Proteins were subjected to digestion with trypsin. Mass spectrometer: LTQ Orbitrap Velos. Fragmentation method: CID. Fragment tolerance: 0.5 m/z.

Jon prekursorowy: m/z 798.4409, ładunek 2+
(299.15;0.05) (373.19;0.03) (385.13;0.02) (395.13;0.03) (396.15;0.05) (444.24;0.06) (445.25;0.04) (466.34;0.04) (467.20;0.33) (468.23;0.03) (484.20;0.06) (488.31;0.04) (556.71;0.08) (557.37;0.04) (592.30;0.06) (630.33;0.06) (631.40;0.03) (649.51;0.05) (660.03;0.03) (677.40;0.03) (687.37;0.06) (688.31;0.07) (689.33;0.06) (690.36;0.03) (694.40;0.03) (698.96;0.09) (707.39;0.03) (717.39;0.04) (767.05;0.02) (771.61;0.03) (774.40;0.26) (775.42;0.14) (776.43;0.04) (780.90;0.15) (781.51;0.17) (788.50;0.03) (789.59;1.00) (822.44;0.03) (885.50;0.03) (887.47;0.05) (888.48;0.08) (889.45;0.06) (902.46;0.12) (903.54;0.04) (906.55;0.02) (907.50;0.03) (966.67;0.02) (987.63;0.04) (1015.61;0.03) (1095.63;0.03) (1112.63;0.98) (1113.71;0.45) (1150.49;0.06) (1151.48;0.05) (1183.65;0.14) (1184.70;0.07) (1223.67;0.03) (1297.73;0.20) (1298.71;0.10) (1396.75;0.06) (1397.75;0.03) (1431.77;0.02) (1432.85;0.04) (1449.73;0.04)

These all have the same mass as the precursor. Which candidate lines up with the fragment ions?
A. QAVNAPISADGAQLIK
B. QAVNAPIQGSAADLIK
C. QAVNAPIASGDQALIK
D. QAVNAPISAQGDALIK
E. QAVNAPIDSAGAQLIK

Chosen: B (QAVNAPIQGSAADLIK).

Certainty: very strong, 99%
Annotation: 373.19 y3 | 488.31 y4 | 630.33 y6 | 717.39 y7 | 774.40 y8 | 902.46 y9 | 1015.61 y10 | 1112.63 y11 | 556.71 y11^2 | 1183.65 y12 | 592.30 y12^2 | 1297.73 y13 | 649.51 y13^2 | 1396.75 y14 | 698.96 y14^2 | 299.15 b3 | 484.20 b5 | 694.40 b7 | 822.44 b8 | 1223.67 b13 | 885.50 y9-NH3 | 1095.63 y11-NH3 | 395.13 b4-H2O | 396.15 b4-NH3 | 466.34 b5-H2O | 467.20 b5-NH3 | 677.40 b7-NH3 | 1431.77 b15-H2O | 385.13 a4 | 789.59 parent-H2O^2 | 468.23 b5-NH3 iso1 | 631.40 y6 iso1 | 775.42 y8 iso1 | 903.54 y9 iso1 | 1113.71 y11 iso1 | 1184.70 y12 iso1 | 1298.71 y13 iso1 | 1397.75 y14 iso1